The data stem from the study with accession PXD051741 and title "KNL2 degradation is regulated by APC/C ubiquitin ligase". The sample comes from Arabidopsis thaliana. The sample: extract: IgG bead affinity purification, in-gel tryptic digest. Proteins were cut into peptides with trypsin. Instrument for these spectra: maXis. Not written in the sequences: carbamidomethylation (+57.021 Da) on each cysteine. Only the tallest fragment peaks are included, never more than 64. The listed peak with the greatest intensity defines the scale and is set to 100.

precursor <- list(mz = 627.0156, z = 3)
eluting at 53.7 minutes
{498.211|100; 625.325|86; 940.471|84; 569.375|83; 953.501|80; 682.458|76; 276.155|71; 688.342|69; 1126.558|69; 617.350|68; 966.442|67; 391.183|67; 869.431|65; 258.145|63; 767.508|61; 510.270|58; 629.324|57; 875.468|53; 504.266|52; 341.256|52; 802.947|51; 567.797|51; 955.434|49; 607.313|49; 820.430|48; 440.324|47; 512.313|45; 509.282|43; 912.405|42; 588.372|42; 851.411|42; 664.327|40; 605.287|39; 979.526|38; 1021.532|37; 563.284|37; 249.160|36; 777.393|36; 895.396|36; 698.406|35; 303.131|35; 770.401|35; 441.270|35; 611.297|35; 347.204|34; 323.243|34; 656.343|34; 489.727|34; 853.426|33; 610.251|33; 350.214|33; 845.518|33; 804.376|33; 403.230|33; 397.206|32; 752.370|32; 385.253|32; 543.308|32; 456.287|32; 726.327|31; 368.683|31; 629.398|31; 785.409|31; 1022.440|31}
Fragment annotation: 276.16 is y2, 391.18 is y3, 504.27 is y4, 617.35 is y5, 869.43 is y7, 940.47 is y8, 1126.56 is y9, 341.26 is b3, 440.32 is b4, 682.46 is b6, 258.15 is y2-H2O, 323.24 is b3-H2O, 441.27 is internal VVLE
Leading candidate: KLVVLEAWADHLIDEK (prob. 0.99)
Modifications: none
Precursor error: -0.1 ppm
Share of listed intensity explained: 26%
Backbone bonds with an ion: 10 of 15
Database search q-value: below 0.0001
Stretches of unproven order: K1-V3, L5-E6, D10-H11, E15-K16